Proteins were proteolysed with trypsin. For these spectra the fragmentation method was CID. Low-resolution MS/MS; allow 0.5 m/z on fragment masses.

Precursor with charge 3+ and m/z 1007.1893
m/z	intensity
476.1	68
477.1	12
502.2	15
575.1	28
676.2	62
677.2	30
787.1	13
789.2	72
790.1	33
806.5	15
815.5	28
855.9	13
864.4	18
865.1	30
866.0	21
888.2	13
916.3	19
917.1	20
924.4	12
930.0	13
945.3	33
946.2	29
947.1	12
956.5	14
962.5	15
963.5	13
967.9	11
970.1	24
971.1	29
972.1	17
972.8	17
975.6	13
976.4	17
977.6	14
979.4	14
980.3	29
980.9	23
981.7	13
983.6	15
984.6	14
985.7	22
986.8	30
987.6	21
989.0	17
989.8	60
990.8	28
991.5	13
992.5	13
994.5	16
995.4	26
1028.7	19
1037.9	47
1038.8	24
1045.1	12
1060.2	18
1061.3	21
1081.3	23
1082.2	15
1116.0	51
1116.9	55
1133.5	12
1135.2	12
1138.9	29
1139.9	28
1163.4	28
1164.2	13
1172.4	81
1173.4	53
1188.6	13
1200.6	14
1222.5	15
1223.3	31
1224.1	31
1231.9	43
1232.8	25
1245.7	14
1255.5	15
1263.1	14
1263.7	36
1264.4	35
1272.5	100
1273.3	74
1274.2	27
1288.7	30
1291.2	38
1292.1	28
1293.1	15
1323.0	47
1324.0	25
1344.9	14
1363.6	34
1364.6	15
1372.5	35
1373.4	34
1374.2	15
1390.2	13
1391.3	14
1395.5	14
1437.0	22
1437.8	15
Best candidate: KFILPENANMEAISAVCQDGVLTVTVEK, secure
Chemical formula: C132H219N33O43S2 | Calculated monoisotopic mass: 3018.5406 Da | Mass error: +1.8 ppm | Bonds covered: 12 of 27 | Residues the ladder does not order: K1-L4, P5-A15, V26-K28
Assigned peaks: 476.1 (y4), 575.1 (y5 +V), 676.2 (y6 +T), 789.2 (y7 +L), 888.2 (y8 +V), 945.3 (y9 +G), 502.2 (b4), 815.5 (b15^2), 865.1 (b16^2 +V), 916.3 (b17^2 +C), 980.3 (b18^2 +Q), 1037.9 (b19^2 +D), 1116.0 (b21^2 +GV), 1172.4 (b22^2 +L), 1223.3 (b23^2 +T), 1272.5 (b24^2 +V), 1323.0 (b25^2 +T), 1363.6 (b26-H2O^2 or y26-H2O^2), 1372.5 (y26^2 or b26^2), 1437.0 (b27^2 or y27-H2O^2), 477.1 (y4 M+1), 677.2 (y6 M+1), 790.1 (y7 M+1)